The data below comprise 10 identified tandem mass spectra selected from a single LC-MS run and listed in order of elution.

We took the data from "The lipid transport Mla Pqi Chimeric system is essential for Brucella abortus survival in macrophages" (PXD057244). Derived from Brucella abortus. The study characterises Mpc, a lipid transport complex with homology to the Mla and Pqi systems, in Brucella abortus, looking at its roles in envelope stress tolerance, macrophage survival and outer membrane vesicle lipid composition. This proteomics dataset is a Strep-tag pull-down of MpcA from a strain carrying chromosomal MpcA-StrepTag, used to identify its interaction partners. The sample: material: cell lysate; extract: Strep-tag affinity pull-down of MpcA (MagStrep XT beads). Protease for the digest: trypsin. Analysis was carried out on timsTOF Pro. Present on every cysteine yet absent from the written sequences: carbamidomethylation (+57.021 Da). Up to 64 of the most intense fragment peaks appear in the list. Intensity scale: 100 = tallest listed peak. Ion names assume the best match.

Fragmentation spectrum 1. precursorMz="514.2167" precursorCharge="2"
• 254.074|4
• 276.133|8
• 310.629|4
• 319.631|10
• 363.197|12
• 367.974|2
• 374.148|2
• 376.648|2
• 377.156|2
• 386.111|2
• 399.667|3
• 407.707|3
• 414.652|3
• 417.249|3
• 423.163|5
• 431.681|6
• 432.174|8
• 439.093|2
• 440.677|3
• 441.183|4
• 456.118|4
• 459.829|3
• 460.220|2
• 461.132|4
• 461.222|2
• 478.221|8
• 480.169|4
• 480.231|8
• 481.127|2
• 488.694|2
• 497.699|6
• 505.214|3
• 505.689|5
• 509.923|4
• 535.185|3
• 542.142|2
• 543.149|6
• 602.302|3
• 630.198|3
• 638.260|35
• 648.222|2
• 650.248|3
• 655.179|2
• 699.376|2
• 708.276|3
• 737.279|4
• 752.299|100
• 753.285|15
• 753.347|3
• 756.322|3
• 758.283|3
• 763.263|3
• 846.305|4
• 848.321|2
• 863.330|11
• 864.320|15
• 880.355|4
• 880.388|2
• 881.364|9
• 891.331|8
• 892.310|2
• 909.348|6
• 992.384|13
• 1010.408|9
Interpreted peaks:
363.197 → y3
478.221 → y4
638.260 → y5
319.631 → y5++
752.299 → y6
376.648 → y6++
880.355 → y7
440.677 → y7++
276.133 → b2
460.220 → y4-H2O
310.629 → y5-H2O++
863.330 → y7-NH3
431.681 → y7-H2O++
432.174 → y7-NH3++
505.214 → precursor-H2O++
Match: FQNCDSTR
Confidence: 99%

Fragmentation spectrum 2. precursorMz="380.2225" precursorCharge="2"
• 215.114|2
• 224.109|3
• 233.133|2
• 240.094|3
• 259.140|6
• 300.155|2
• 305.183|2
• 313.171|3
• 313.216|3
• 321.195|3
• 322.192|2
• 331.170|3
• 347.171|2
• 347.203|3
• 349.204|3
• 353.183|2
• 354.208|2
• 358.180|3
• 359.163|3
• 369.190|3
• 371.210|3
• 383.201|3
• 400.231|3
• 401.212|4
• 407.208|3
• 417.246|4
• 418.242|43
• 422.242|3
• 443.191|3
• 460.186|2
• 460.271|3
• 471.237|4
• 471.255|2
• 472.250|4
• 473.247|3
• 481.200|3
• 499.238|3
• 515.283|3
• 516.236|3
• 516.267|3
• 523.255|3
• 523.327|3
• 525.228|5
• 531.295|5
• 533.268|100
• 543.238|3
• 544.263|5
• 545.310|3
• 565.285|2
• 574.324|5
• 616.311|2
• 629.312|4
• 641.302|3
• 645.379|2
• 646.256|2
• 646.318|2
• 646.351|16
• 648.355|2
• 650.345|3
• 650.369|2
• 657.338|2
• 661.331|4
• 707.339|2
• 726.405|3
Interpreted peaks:
347.203 → y3
418.242 → y4
533.268 → y5
646.351 → y6
259.140 → y2-NH3
400.231 → y4-H2O
401.212 → y4-NH3
516.236 → y5-NH3
371.210 → precursor-H2O++
300.155 → internal IDA
Match: LIDAATR
Confidence: 98%

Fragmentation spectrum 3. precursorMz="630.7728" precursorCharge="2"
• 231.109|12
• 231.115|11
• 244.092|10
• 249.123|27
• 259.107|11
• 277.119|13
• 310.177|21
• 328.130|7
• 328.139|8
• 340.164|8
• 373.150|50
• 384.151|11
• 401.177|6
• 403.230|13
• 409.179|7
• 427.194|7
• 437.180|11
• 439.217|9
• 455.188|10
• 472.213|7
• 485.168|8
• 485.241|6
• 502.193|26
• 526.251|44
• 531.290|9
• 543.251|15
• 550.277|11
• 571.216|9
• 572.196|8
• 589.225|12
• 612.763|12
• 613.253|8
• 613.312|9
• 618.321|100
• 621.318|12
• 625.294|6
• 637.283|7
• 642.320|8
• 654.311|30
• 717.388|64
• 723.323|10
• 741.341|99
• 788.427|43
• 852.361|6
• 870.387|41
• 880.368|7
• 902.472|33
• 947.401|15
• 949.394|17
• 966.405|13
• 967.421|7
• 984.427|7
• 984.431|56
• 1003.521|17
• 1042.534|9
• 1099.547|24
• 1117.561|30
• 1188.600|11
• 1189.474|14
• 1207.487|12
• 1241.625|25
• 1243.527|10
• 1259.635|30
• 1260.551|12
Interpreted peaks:
310.177 → y2
439.217 → y3
526.251 → y4
654.311 → y5
741.341 → y6
870.387 → y7
984.427 → y8
277.119 → b2
637.283 → y5-NH3
259.107 → b2-H2O
373.150 → b3-H2O
502.193 → b4-H2O
589.225 → b5-H2O
249.123 → a2
Match: EFNESQSEYK
Confidence: 99%
Likely co-fragmented peptide: AAGGTNAVSQEVR, charge 2, m/z 630.32; its peaks: y3 403.230, b6 472.213, y4 531.290, b7 543.251, y5 618.321, b8 642.320, y6 717.388, y7 788.427, y8 902.472, y9 1003.521, y11 1117.561, y12 1188.600

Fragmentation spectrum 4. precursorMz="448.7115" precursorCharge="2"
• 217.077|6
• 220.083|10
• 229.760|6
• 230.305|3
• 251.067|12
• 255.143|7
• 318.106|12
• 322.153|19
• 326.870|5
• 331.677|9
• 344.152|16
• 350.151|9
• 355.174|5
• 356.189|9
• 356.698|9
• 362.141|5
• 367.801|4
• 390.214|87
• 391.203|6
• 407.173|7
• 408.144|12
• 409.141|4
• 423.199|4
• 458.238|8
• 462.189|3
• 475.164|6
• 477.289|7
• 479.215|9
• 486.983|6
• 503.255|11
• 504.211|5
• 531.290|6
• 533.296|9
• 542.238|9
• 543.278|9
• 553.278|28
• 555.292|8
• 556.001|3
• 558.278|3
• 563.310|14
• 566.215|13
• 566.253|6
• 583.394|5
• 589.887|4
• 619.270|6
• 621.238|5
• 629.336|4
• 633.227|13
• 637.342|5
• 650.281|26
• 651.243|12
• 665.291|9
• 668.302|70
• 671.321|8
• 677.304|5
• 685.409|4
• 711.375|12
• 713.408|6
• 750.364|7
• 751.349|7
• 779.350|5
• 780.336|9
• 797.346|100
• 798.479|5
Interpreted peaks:
390.214 → y3
553.278 → y4
668.302 → y5
797.346 → y6
322.153 → internal YW-CO
350.151 → internal YW
407.173 → internal YWG
Match: VEDYWGK
Confidence: 99%

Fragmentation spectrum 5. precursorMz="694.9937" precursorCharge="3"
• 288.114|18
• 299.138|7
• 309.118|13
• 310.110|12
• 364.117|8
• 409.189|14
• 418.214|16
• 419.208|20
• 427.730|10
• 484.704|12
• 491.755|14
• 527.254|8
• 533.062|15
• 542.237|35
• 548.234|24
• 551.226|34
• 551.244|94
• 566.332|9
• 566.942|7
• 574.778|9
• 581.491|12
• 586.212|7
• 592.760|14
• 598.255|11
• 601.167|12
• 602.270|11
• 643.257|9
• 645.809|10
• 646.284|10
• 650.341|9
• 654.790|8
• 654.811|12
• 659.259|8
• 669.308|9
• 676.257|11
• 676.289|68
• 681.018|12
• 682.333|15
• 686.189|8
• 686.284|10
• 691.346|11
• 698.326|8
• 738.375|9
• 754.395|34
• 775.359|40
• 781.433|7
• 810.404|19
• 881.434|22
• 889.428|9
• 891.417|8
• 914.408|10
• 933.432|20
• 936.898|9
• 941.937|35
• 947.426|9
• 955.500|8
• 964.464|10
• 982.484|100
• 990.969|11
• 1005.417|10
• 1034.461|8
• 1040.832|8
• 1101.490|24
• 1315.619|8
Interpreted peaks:
548.234 → y4
676.289 → y5
775.359 → y6
1101.490 → y9
551.244 → y9++
1315.619 → y11
941.937 → y16++
288.114 → b3
881.434 → b8
982.484 → b9
491.755 → b9++
654.811 → b12++
659.259 → y5-NH3
542.237 → y9-H2O++
592.760 → y10-H2O++
889.428 → y15-H2O++
933.432 → y16-NH3++
964.464 → b9-H2O
645.809 → b12-H2O++
646.284 → b12-NH3++
Match: AESLEHTLTPDNVQDEER
Confidence: 90%

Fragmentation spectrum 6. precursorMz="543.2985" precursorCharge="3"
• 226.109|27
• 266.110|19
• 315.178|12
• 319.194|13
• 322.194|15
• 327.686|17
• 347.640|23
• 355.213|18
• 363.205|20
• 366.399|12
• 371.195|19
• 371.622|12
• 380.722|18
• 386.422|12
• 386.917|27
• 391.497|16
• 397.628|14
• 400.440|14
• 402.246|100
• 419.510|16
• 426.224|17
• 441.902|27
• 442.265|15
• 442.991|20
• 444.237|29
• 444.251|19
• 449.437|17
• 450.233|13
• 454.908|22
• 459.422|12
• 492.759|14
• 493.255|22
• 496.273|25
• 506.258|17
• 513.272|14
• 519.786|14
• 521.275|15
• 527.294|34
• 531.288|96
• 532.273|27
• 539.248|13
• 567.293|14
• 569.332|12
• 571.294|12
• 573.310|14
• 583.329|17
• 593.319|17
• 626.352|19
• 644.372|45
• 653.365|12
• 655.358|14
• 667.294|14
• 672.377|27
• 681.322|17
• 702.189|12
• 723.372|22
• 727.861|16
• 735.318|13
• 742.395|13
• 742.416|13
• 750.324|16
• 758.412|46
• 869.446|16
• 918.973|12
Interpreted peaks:
402.246 → y4
531.288 → y5
644.372 → y6
758.412 → y7
742.416 → b8
492.759 → b10++
371.195 → y7-NH3++
869.446 → y8-NH3
653.365 → b7-H2O
442.265 → internal KDVV
Match: TKDVVAGAQNLEGLGR
Confidence: 90%

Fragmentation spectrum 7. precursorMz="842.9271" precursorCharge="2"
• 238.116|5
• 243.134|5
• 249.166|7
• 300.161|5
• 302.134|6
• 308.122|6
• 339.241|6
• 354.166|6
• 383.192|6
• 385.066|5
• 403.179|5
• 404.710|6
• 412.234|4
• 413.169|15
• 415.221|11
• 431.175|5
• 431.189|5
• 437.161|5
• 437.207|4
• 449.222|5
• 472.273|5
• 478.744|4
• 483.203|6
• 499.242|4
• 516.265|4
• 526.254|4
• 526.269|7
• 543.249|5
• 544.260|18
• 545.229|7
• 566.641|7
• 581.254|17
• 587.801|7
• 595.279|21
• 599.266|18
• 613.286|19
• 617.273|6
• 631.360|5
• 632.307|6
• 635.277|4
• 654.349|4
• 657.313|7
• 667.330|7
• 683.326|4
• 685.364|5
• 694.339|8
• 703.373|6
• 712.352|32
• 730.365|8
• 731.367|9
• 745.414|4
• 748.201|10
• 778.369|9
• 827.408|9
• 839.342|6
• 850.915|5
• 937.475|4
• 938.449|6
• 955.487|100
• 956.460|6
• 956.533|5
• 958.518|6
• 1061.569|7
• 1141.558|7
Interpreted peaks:
955.487 → y9
302.134 → b3
431.175 → b4
544.260 → b5
730.365 → b7
827.408 → b8
937.475 → y9-H2O
938.449 → y9-NH3
413.169 → b4-H2O
526.254 → b5-H2O
613.286 → b6-H2O
712.352 → b7-H2O
403.179 → a4
516.265 → a5
Match: ETAELSVPAPDSDVVR
Confidence: 90%

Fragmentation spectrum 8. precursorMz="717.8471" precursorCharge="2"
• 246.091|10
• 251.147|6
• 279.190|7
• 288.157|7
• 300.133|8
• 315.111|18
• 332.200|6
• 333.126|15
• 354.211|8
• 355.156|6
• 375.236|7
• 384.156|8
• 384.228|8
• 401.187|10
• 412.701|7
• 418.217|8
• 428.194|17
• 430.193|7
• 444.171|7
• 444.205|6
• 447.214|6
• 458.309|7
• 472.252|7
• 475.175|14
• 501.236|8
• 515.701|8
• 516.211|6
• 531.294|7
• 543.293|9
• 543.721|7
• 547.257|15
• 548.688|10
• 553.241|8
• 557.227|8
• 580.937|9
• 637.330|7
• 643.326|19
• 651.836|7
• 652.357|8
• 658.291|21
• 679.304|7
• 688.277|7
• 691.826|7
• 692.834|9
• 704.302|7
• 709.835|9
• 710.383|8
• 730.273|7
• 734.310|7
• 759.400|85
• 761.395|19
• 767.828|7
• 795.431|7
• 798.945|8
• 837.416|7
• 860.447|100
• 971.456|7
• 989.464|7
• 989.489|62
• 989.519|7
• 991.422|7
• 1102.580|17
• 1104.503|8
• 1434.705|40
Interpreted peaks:
759.400 → y6
860.447 → y7
989.489 → y8
1102.580 → y9
246.091 → b2
333.126 → b3
643.326 → y11-H2O++
315.111 → b3-H2O
428.194 → b4-H2O
658.291 → b6-H2O
401.187 → internal TPMA
Match: MNSIETPMAVWR
Confidence: 99%

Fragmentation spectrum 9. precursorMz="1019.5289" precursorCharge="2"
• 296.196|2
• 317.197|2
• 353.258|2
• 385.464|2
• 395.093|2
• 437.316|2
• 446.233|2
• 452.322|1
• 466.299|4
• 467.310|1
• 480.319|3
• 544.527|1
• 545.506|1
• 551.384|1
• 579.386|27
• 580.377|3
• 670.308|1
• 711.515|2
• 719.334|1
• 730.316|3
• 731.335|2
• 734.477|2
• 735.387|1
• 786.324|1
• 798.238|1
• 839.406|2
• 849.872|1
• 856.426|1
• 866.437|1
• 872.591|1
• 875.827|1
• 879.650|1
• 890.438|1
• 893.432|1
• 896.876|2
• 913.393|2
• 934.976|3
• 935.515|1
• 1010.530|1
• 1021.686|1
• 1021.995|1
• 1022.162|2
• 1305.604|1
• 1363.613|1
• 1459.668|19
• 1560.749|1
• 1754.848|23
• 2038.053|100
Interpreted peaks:
317.197 → y3
446.233 → y4
890.438 → y8
1305.604 → y13
1459.668 → y15
1754.848 → y18
480.319 → b5
579.386 → b6
935.515 → b10
452.322 → a5
1010.530 → precursor-H2O++
2038.053 → precursor
296.196 → internal PVV
Match: LGIPVVPGSDGGVTDEVEAAR
Confidence: 90%

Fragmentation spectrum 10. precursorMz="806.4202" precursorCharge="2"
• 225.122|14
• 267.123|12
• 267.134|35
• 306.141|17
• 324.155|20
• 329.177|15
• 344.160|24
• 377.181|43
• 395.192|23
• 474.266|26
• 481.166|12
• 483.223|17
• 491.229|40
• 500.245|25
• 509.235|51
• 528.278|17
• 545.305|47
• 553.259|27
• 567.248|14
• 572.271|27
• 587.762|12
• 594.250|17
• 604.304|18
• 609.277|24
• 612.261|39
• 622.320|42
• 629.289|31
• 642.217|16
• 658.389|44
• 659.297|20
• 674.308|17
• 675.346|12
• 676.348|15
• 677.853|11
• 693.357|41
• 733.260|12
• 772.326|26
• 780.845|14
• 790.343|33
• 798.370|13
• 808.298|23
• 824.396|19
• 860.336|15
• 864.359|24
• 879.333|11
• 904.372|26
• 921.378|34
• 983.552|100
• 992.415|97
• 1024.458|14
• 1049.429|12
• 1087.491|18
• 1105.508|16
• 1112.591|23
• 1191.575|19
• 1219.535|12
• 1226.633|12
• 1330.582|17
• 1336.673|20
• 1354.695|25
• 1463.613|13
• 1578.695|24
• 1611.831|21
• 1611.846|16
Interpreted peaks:
474.266 → y4
545.305 → y5
658.389 → y6
983.552 → y9
1112.591 → y10
1226.633 → y11
1354.695 → y12
677.853 → y12++
500.245 → b5
629.289 → b6
528.278 → y5-NH3
1336.673 → y12-H2O
483.223 → b5-NH3
612.261 → b6-NH3
1611.831 → precursor
Match: GSLQNEPDILAALDR
Confidence: 99%
Likely co-fragmented peptide: IQSGADSMMALNAGTF, charge 2, m/z 807.37; its peaks: y2 267.134, y3 324.155, y4 395.192, y5 509.235, b6 572.271, y6 622.320, b7 659.297, y7 693.357, b8 790.343, y8 824.396, b9 921.378, b10 992.415, b11 1105.508